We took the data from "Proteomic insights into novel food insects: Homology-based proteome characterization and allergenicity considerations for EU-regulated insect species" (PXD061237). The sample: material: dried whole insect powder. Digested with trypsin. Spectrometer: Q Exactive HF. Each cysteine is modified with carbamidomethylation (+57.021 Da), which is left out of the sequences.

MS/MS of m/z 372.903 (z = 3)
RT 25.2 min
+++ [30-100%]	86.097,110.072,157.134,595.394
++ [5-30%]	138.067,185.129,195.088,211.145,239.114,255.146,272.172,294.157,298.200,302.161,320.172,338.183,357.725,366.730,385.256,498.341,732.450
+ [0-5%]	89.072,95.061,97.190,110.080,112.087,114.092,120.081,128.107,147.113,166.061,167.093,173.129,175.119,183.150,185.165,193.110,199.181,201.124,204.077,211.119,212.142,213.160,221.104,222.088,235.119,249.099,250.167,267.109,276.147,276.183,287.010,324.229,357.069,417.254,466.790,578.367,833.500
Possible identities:
* AIVTHPLLPR | 99%
PTMs: none
Calculated mass: 1115.6815 Da
Bonds covered: 7 of 9
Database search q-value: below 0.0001
Protein match: Vitellogenin B (A0A4Y5R7W2)
Position in protein: 1029-1038
Residues whose order the peaks leave open: A1-I2, T4-H5
Ions assigned: 175.119 -> y1, 272.172 -> y2, 385.256 -> y3, 498.341 -> y4, 595.394 -> y5, 298.200 -> y5²⁺, 833.500 -> y7, 417.254 -> y7²⁺, 466.790 -> y8²⁺, 185.129 -> b2, 255.146 -> y2-NH3, 578.367 -> y5-NH3, 157.134 -> a2, 173.129 -> internal VT-CO, 183.150 -> internal PL-CO, 185.165 -> internal IV-CO, 201.124 -> internal VT, 211.119 -> internal TH-CO, 211.145 -> internal PL, 213.160 -> internal IV, 221.104 -> internal TH-H2O, 235.119 -> internal HP, 239.114 -> internal TH, 320.172 -> internal VTH-H2O, 324.229 -> internal PLL, 338.183 -> internal VTH, 86.097 -> L/I immonium, 110.072 -> H immonium, 112.087 -> R-NH3 immonium